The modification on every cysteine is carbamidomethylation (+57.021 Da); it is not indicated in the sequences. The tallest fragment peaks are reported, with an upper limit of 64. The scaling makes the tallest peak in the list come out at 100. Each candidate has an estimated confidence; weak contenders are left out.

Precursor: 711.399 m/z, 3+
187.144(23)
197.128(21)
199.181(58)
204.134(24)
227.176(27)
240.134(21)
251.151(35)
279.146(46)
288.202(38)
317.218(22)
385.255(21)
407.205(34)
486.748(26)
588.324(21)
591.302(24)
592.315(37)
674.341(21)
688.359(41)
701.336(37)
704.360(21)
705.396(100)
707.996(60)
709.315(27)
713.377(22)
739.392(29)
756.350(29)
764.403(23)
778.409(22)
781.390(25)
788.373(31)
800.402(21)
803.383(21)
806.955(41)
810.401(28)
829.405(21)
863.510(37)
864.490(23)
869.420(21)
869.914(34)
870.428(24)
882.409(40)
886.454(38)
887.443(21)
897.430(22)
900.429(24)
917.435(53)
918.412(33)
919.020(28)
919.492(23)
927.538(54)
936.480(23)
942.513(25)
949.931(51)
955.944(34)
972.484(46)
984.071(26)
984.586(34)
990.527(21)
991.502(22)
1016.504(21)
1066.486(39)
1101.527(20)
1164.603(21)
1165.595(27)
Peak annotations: 204.134 -> y2+, 317.218 -> y3+, 806.955 -> y14++, 863.510 -> y15++, 927.538 -> y16++, 984.071 -> y17++, 279.146 -> b2+, 407.205 -> b3+, 674.341 -> b11++, 919.020 -> y16-NH3++, 251.151 -> a2+, 705.396 -> p-H2O+++
Likeliest peptide: (fo)-HLQLAIRNDEELNKLLGK
Assignment confidence: very low, 30%

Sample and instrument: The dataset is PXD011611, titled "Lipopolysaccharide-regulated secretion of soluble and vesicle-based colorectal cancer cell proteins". The material is from Homo sapiens. Conditions of this sample: health: colorectal cancer. Protease for the digest: trypsin. Run on Q Exactive, fragmented with HCD.